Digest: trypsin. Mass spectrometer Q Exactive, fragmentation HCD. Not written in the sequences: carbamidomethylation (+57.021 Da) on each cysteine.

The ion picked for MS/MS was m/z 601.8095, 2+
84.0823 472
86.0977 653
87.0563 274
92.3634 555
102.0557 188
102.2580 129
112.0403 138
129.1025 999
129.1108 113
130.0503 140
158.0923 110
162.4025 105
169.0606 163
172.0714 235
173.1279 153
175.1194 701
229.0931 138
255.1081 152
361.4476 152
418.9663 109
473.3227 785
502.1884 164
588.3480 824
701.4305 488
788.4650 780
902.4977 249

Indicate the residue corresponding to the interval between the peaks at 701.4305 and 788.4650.
The two peaks differ by 87.0345; this matches serine (S), residue mass 87.0320.

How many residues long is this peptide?
It has 11 residues.

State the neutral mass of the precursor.
1201.604 Da, where the mass equals 2 times (m/z − 1.00728).

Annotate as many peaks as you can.
y1 at 175.1194; y4 at 473.3227; y5 at 588.3480; y6 at 701.4305; y7 at 788.4650; y8 at 902.4977; b1 at 130.0503; b5 at 502.1884; y1-NH3 at 158.0923; b2-H2O at 169.0606; a1 at 102.0557; int. GN at 172.0714; int. NN at 229.0931; immonium K-NH3 at 84.0823; immonium L/I at 86.0977; immonium N at 87.0563

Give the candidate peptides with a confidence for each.
[Acetyl]-SGNNSIDAVKR - near certain, 99%